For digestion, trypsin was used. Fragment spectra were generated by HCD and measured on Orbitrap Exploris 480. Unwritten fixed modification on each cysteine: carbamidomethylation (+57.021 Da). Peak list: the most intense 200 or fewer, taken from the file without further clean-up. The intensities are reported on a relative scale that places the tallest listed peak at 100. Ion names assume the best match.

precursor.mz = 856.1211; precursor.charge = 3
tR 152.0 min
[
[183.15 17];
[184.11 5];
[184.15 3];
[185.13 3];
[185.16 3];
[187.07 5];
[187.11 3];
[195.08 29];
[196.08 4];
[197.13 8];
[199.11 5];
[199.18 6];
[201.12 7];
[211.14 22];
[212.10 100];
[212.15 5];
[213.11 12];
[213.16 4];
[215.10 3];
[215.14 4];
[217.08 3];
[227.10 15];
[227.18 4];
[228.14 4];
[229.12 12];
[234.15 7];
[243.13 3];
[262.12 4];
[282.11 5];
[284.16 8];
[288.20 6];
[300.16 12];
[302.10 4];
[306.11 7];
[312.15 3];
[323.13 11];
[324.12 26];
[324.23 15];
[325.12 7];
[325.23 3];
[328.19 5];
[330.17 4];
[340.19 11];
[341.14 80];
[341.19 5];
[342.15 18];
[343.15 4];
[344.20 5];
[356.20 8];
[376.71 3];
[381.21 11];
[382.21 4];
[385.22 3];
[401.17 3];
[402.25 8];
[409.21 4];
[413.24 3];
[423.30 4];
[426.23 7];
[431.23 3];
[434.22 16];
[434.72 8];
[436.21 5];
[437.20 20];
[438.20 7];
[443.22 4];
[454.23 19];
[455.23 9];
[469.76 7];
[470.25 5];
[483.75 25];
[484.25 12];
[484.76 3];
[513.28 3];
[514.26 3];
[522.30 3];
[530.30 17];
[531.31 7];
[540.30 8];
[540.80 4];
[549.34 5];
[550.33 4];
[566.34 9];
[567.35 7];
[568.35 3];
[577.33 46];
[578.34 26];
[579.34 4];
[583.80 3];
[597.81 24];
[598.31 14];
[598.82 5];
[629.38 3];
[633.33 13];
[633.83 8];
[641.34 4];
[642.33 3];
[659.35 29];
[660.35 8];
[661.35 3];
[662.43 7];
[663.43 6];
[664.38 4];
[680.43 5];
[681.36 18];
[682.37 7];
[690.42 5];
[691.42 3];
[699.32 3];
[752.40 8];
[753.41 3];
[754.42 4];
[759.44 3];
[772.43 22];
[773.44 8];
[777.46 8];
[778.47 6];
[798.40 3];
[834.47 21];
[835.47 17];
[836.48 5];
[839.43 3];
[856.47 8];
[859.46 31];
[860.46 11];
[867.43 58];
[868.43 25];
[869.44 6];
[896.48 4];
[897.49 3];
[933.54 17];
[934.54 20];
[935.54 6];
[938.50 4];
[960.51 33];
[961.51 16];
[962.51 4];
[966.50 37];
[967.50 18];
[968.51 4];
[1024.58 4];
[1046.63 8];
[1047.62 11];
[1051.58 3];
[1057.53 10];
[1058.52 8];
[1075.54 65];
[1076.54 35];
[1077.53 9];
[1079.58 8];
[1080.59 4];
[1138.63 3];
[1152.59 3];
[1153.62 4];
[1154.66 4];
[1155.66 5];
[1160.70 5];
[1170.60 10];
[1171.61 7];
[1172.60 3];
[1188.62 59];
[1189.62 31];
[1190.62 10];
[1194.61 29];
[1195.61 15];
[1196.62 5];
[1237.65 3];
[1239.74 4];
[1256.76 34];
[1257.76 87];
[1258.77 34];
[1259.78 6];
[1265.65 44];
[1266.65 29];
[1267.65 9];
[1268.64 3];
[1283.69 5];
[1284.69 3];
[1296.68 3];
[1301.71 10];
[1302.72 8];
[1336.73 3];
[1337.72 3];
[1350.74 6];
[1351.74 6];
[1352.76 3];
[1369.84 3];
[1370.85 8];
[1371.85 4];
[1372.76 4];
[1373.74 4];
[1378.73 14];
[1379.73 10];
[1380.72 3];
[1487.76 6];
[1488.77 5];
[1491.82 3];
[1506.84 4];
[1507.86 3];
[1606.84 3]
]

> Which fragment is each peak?
288.20 y2+ +LR, 402.25 y3+ +N, 530.30 y4+ +Q, 659.35 y5+ +E, 772.43 y6+ +L, 859.46 y7+ +S, 960.51 y8+ +T, 1075.54 y9+ +D, 1188.62 y10+ +L, 1301.71 y11+ +I, 1487.76 y13+ +DA, 356.20 b3+ +ARQ, 566.34 b5+ +PL, 681.36 b6+ +D, 752.40 b7+ +A, 376.71 b7++, 867.43 b8+ +D, 434.22 b8++, 966.50 b9+ +V, 483.75 b9++, 1079.58 b10+ +L, 540.30 b10++, 1194.61 b11+ +D, 597.81 b11++, 1265.65 b12+ +A, 633.33 b12++, 1378.73 b13+ +I, 1491.82 b14+ +L, 1606.84 b15+ +D, 385.22 y3-NH3+, 513.28 y4-NH3+, 641.34 y5-H2O+, 754.42 y6-H2O+, 1057.53 y9-H2O+, 1170.60 y10-H2O+, 1283.69 y11-H2O+, 938.50 a9+, 1237.65 a12+, 1350.74 a13+, 183.15 internal PL-CO, 185.13 internal AI, 185.16 internal VL-CO, 187.07 internal DA, 187.11 internal DV-CO, 199.18 internal IL-CO, 201.12 internal SL, 211.14 internal PL, 213.16 internal VL, 215.10 internal DV, 215.14 internal LE-CO, 217.08 internal DT, 227.18 internal IL, 229.12 internal LD, 243.13 internal LE, 300.16 internal LDA, 302.10 internal DAD, 312.15 internal LDT-H2O, 328.19 internal DVL, 330.17 internal LDT, 401.17 internal DADV, 413.24 internal LDAI, 443.22 internal DVLD, 454.23 internal QPLD, 184.15 internal PL-CO iso1, 212.15 internal PL iso1, 434.72 b8++ iso1, 455.23 internal QPLD iso1, 484.25 b9++ iso1, 484.76 b9++ iso2, 540.80 b10++ iso1, 598.31 b11++ iso1, 598.82 b11++ iso2, 633.83 b12++ iso1, 660.35 y5+ iso1, 773.44 y6+ iso1, 860.46 y7+ iso1, 868.43 b8+ iso1, 869.44 b8+ iso2, 961.51 y8+ iso1, 962.51 y8+ iso2, 967.50 b9+ iso1, 968.51 b9+ iso2, 1076.54 y9+ iso1, 1080.59 b10+ iso1, 1171.61 y10-H2O+ iso1, 1189.62 y10+ iso1, 1190.62 y10+ iso2, 1195.61 b11+ iso1, 1196.62 b11+ iso2, 1266.65 b12+ iso1, 1267.65 b12+ iso2, 1268.64 b12+ iso3, 1284.69 y11-H2O+ iso1, 1302.72 y11+ iso1, 1351.74 a13+ iso1, 1352.76 a13+ iso2, 1379.73 b13+ iso1, 1380.72 b13+ iso2, 1488.77 y13+ iso1

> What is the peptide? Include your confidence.
ARQPLDADVLDAILDTSLEQNLR (prob. 99%)

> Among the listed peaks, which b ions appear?
b3, b5, b6, b7, b8, b9, b10, b11, b12, b13, b14 and b15.

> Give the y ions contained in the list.
y2, y3, y4, y5, y6, y7, y8, y9, y10, y11 and y13.

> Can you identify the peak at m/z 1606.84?
m/z 1606.84 is assigned as b15+, that is, the first 15 residues (ARQPLDADVLDAILD), charge 1+.

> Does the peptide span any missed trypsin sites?
Missed cleavages: 1; C-terminal to R2.